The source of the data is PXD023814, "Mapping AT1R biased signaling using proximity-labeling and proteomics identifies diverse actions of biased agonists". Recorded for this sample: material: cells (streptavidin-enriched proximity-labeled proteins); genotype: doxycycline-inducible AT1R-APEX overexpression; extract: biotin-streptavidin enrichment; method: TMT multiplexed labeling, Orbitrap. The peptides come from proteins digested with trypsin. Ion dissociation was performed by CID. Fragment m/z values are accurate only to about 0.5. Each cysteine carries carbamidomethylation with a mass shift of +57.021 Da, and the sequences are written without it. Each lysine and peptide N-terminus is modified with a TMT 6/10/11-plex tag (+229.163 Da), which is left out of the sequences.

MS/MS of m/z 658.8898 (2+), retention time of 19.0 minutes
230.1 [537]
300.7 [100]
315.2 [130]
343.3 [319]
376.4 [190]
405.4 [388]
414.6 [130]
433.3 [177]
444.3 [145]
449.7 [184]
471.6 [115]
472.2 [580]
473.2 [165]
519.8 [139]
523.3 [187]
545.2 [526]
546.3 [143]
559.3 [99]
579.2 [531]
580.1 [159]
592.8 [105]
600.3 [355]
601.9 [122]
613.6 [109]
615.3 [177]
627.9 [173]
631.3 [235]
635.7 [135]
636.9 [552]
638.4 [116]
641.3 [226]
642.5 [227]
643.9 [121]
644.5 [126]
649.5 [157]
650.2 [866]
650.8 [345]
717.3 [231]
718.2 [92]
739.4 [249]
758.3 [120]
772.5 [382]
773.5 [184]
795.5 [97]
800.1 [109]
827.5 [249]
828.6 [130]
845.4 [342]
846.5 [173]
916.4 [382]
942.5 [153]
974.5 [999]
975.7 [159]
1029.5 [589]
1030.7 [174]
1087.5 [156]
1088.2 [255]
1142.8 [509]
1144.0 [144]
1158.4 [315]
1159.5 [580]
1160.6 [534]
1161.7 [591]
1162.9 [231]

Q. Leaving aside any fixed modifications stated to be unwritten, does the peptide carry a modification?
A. Negative.

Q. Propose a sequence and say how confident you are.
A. LEQGTSALIR (prob. 99%)

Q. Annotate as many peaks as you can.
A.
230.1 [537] n/a
300.7 [100] n/a
315.2 [130] a1
343.3 [319] b1
376.4 [190] n/a
405.4 [388] n/a
414.6 [130] n/a
433.3 [177] n/a
444.3 [145] a2
449.7 [184] n/a
471.6 [115] n/a
472.2 [580] y4 or b2
473.2 [165] n/a
519.8 [139] n/a
523.3 [187] n/a
545.2 [526] n/a
546.3 [143] n/a
559.3 [99] y5
579.2 [531] n/a
580.1 [159] n/a
592.8 [105] n/a
600.3 [355] b3
601.9 [122] n/a
613.6 [109] n/a
615.3 [177] n/a
627.9 [173] n/a
631.3 [235] n/a
635.7 [135] n/a
636.9 [552] n/a
638.4 [116] n/a
641.3 [226] n/a
642.5 [227] n/a
643.9 [121] n/a
644.5 [126] n/a
649.5 [157] n/a
650.2 [866] precursor-H2O++
650.8 [345] n/a
717.3 [231] y7
718.2 [92] y7 M+1
739.4 [249] n/a
758.3 [120] b5
772.5 [382] n/a
773.5 [184] n/a
795.5 [97] n/a
800.1 [109] n/a
827.5 [249] b6-H2O or y8-H2O
828.6 [130] n/a
845.4 [342] y8
846.5 [173] y8 M+1
916.4 [382] b7
942.5 [153] n/a
974.5 [999] y9
975.7 [159] y9 M+1
1029.5 [589] b8
1030.7 [174] b8 M+1
1087.5 [156] n/a
1088.2 [255] n/a
1142.8 [509] n/a
1144.0 [144] n/a
1158.4 [315] n/a
1159.5 [580] n/a
1160.6 [534] n/a
1161.7 [591] n/a
1162.9 [231] n/a

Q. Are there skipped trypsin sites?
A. The peptide contains none.

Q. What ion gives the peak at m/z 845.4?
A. At m/z 845.4 the ion is y8, which denotes the last 8 residues (QGTSALIR), charge 1+.

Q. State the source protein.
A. MAP7 domain-containing protein 3 (MAP7D3, Q8IWC1), residues 189 to 198.